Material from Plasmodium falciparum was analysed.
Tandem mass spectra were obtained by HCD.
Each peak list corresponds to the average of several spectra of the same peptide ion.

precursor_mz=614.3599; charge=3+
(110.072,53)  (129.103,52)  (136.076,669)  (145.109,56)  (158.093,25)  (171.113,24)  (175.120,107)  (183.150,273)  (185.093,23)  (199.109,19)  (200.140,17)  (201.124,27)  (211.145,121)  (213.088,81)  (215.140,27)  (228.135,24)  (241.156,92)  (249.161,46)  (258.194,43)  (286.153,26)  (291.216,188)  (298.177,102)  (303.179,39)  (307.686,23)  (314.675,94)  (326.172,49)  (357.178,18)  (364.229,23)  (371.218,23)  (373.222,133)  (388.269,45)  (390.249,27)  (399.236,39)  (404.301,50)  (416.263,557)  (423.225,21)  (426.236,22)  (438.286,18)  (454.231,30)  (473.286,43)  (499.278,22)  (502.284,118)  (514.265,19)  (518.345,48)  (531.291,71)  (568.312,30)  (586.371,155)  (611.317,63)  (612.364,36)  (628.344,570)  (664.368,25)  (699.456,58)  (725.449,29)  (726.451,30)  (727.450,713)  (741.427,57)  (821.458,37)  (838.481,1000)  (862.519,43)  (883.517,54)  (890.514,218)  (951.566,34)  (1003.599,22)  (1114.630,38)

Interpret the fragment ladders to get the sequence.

The uncharged mass of the precursor at m/z 614.3599 (3+) is 1840.058 Da.

y ladder as read from the C-terminus, with water plus a proton (19.018) as the base:
y1 175.120: +156.102 = R
y 303.179: +128.059 = a gap that could be Q, or A + G
y 416.263: +113.084 = L/I
y 531.291: +115.028 = D
y 628.344: +97.053 = P
y 741.427: +113.083 = L/I
y 838.481: +97.054 = P
y 951.566: +113.085 = L/I
y 1114.630: +163.064 = Y
Step from the last y ion to MH+: 726.44 = a gap, left open

The b series is read from the N-terminus and starts from a proton (1.007):
b1 258.194: +257.187 = L/I with the terminal +144.10
b2 373.222: +115.028 = D
b 727.450: +354.228 = a gap, left open
b 890.514: +163.064 = Y
b 1003.599: +113.085 = L/I

That gives (itraq4)-LD(354.228 Da)YLPLPDL(128.059 Da)R; these steps do not settle the rest. L stands for leucine or isoleucine, which have the same mass.

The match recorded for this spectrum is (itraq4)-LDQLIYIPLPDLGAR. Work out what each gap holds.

QLI weighs 354.227, for the gap of 354.228.
GA weighs 128.059, for the gap of 128.059.
Whole peptide: calculated 1840.058 Da, measured 1840.058.

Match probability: 99%
What each peak is:
y8 838.481
b5 727.450
immonium Y 136.076
y6 628.344
y4 416.263
int IP-CO 183.150
b6 890.514
b2 373.222
int IP 211.145
y1 175.120
y6 2+ 314.675
int PD 213.088
y5 531.291
y6-NH3 611.317
a5 699.456
y7 741.427
tag ion 145.109
int LPD 326.172
a3 473.286
b1 258.194
a6 862.519
y3 303.179
y4-NH3 399.236
y10 1114.630
y8-NH3 821.458
y9 951.566
int PDLGA 454.231
y3-NH3 286.153
y1-NH3 158.093
int LG 171.113
y7 2+ 371.218
int PD-CO 185.093
b7 1003.599
int PLPD 423.225
y5-NH3 514.265
int DQL 357.178